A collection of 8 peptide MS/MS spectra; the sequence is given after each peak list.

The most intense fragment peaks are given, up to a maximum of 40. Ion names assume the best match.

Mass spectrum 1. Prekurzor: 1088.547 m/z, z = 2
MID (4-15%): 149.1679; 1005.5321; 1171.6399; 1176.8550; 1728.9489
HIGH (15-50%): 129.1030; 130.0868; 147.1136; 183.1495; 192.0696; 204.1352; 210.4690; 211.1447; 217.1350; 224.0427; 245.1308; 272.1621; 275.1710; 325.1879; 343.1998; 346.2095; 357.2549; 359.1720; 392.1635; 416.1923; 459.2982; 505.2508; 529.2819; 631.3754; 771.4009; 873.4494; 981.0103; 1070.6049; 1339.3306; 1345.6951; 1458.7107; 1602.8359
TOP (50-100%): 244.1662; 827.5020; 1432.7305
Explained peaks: {"147.1136": "y1 +K", "204.1352": "y2 +G", "275.1710": "y3 +A", "346.2095": "y4 +A", "459.2982": "y5 +I", "631.3754": "y7 +AT", "827.5020": "y9 +PV", "1070.6049": "y11 +GW", "1171.6399": "y12 +T", "1345.6951": "y13 +C[+71.0371]", "1432.7305": "y14 +S", "1602.8359": "y16 +GI", "981.0103": "y19++ +PFN", "129.1030": "y1-H2O", "130.0868": "y1-NH3", "217.1350": "int(PF-CO)", "245.1308": "int(PF)", "272.1621": "int(VAT)", "359.1720": "int(PFN)", "416.1923": "int(PFNG)", "529.2819": "int(PFNGI)"}
Best hit: NTPFNGISC[+71.0371]TGWPVATIAAGK
Reliability: 90%
Measured neutral mass: 2175.079 Da

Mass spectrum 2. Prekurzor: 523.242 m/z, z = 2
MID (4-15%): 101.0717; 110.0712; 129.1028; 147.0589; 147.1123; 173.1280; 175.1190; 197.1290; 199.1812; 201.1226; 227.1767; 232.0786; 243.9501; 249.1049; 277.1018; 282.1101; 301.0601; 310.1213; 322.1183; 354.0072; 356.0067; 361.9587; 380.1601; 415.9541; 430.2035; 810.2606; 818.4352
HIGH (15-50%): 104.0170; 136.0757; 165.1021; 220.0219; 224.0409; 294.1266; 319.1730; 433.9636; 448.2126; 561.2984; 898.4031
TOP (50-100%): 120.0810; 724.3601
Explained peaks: {"175.1190": "y1 +R", "319.1730": "y3 +SG", "448.2126": "y4 +E", "561.2984": "y5 +L", "724.3601": "y6 +Y", "898.4031": "y7 +C[+71.0371]", "322.1183": "b2 +FC[+71.0371]", "430.2035": "y4-H2O", "294.1266": "a2", "120.0810": "imm. F", "136.0757": "imm. Y"}
Best hit: FC[+71.0371]YLESGR
Reliability: 90%
Measured neutral mass: 1044.469 Da

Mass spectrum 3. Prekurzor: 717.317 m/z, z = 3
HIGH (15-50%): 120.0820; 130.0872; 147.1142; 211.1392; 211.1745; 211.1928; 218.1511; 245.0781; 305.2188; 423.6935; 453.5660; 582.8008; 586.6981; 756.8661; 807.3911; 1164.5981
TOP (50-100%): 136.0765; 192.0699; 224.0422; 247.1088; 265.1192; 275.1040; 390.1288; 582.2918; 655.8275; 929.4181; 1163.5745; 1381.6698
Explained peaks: {"147.1142": "y1 +K", "218.1511": "y2 +A", "1163.5745": "y10", "582.2918": "y10++", "655.8275": "y11++ +F", "1381.6698": "y12 +A", "756.8661": "y13++ +M", "807.3911": "y14++ +T", "929.4181": "y16++ +DE", "130.0872": "y1-NH3", "275.1040": "b2-H2O", "390.1288": "b3-H2O", "265.1192": "a2", "245.0781": "int(DE)", "120.0820": "imm. F", "136.0765": "imm. Y"}
Best hit: EYDETMAFPSDRYPETAK
Reliability: 90%
Measured neutral mass: 2148.929 Da | Order taken from the database: E1-Y2, D3-E4, P9-T16

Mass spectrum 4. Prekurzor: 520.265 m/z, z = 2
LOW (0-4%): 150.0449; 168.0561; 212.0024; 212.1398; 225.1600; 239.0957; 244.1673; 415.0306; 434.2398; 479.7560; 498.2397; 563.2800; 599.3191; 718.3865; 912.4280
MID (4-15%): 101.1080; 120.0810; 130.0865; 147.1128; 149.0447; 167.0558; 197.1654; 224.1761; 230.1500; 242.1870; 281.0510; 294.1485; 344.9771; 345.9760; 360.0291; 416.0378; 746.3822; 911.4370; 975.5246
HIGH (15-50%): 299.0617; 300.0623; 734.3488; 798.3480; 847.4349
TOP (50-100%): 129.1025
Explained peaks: {"147.1128": "y1 +K", "294.1485": "y2 +M[+15.9949]", "498.2397": "y4 +GF", "798.3480": "y7 +GNE", "911.4370": "y8 +L", "242.1870": "b2 +KL", "599.3191": "b6", "746.3822": "b7 +F", "129.1025": "y1-H2O", "130.0865": "y1-NH3", "230.1500": "y2-CH4SO", "434.2398": "y4-CH4SO", "563.2800": "y5-CH4SO", "734.3488": "y7-CH4SO", "847.4349": "y8-CH4SO", "224.1761": "b2-H2O", "225.1600": "b2-NH3", "101.1080": "a1", "718.3865": "a7", "120.0810": "imm. F"}
Best hit: KLGNEGFM[+15.9949]K
Reliability: 99%
Measured neutral mass: 1038.515 Da | Order taken from the database: G3-E5

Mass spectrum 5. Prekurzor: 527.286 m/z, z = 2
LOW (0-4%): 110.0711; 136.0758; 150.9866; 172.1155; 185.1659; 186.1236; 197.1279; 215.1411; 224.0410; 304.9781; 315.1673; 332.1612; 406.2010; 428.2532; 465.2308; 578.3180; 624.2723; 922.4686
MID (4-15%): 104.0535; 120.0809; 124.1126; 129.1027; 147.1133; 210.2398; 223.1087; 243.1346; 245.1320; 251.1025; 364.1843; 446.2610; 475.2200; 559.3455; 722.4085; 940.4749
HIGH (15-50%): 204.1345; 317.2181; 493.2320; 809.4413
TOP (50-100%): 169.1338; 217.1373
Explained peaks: {"147.1133": "y1 +K", "204.1345": "y2 +G", "317.2181": "y3 +I", "446.2610": "y4 +E", "559.3455": "y5 +I", "722.4085": "y6 +Y", "809.4413": "y7 +S", "940.4749": "y8 +M", "245.1320": "b2 +IM", "332.1612": "b3 +S", "129.1027": "y1-H2O", "186.1236": "y2-H2O", "428.2532": "y4-H2O", "922.4686": "y8-H2O", "217.1373": "a2", "215.1411": "int(IE-CO)", "223.1087": "int(SY-CO)", "243.1346": "int(IE)", "251.1025": "int(SY)", "364.1843": "int(SYI)", "493.2320": "int(SYIE)", "104.0535": "imm. M", "136.0758": "imm. Y"}
Best hit: IMSYIEIGK
Reliability: 99%
Measured neutral mass: 1052.557 Da | Order taken from the database: none

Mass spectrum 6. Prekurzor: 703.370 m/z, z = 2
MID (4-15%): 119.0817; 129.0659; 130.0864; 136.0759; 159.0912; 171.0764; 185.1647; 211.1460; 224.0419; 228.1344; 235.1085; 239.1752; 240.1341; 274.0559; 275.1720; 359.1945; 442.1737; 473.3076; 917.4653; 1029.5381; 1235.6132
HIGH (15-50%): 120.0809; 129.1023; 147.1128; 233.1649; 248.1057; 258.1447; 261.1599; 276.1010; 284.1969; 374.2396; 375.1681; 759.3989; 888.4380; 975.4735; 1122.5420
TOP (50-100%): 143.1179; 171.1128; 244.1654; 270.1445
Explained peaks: {"147.1128": "y1 +K", "275.1720": "y2 +Q", "374.2396": "y3 +V", "473.3076": "y4 +V", "759.3989": "y7 +NGD", "888.4380": "y8 +E", "975.4735": "y9 +S", "1122.5420": "y10 +F", "171.1128": "b2 +AV", "284.1969": "b3 +L", "129.1023": "y1-H2O", "130.0864": "y1-NH3", "258.1447": "y2-NH3", "143.1179": "a2", "228.1344": "int(VQ)", "233.1649": "int(LF-CO)", "235.1085": "int(FS)", "261.1599": "int(LF)", "120.0809": "imm. F"}
Best hit: AVLFSENGDVVQK
Reliability: 99%
Measured neutral mass: 1404.725 Da | Order taken from the database: A1-V2, N7-D9

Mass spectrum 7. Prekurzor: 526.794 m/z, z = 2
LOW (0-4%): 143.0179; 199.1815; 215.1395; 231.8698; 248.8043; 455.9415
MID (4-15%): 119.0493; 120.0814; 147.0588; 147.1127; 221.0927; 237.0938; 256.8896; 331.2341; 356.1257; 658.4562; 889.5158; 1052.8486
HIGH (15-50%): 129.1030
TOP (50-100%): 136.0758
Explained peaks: {"147.1127": "y1 +K", "331.2341": "y3 +AI", "658.4562": "y6 +TIL", "889.5158": "y8 +GC[+71.0371]", "221.0927": "b2 +YG", "129.1030": "y1-H2O", "215.1395": "int(TI)", "136.0758": "imm. Y"}
Best hit: YGC[+71.0371]TILAIK
Reliability: 90%
Measured neutral mass: 1051.573 Da

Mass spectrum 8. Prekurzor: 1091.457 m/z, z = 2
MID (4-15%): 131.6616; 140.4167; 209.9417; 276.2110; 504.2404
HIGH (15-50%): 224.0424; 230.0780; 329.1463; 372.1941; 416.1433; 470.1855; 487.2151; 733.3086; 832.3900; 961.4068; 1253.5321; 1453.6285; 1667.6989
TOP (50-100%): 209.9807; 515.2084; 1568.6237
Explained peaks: {"504.2404": "y4", "733.3086": "y6 +ND", "832.3900": "y7 +V", "961.4068": "y8 +E", "1253.5321": "y10 +YE", "1453.6285": "y12 +AE", "1568.6237": "y13 +D", "1667.6989": "y14 +V", "416.1433": "b4", "515.2084": "b5 +V", "372.1941": "y3-NH3", "487.2151": "y4-NH3", "230.0780": "int(DN)", "329.1463": "int(DNV)"}
Best hit: ADDNVVDAEYEEVNDDQNK
Reliability: 99%
Measured neutral mass: 2180.899 Da | Order taken from the database: A1-N4, A8-E9, Y10-E11, N14-D15, D16-K19

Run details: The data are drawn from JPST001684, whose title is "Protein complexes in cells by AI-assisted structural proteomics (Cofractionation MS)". Organism: Bacillus subtilis subsp. subtilis str. 168. Enzymatic digestion was performed using trypsin. Instrument of acquisition: Q Exactive.